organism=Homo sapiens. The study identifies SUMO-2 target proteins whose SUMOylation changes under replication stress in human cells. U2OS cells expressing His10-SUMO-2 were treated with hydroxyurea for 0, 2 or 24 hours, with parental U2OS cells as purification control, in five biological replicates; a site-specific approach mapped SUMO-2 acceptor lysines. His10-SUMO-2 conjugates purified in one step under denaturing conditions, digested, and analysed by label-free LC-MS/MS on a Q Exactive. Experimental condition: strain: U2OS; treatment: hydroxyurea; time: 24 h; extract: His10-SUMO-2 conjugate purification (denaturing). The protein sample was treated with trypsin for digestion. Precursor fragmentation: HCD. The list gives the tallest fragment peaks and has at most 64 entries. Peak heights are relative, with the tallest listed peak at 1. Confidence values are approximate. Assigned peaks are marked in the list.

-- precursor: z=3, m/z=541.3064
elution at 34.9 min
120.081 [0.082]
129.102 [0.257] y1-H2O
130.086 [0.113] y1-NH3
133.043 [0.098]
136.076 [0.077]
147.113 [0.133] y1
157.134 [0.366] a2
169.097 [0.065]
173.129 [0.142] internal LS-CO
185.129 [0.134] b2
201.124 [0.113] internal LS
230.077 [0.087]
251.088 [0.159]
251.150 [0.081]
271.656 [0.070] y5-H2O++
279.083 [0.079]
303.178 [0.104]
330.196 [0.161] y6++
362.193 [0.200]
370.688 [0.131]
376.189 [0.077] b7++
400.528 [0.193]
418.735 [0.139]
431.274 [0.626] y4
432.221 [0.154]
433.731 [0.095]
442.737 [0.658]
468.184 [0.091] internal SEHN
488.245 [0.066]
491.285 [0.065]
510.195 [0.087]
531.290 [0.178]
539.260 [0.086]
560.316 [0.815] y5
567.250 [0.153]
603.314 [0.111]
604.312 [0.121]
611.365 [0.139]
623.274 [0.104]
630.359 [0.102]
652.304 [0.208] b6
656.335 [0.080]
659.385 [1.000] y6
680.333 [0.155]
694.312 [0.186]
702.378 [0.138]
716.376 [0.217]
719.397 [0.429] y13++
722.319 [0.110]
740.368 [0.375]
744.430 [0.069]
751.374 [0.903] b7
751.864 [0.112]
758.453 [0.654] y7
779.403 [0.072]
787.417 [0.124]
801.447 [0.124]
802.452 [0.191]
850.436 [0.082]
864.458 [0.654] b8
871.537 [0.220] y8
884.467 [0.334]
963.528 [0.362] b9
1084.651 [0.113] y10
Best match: ALSEHNVLVVEGARK
Confidence: 99%
Mods: none
Monoisotopic mass: 1620.8948 Da
Protein: Zinc finger and BTB domain-containing protein 5 (ZBTB5, O15062)
Organism: Homo sapiens
Residues whose order the peaks leave open: A1-L2, S3-H5, G12-R14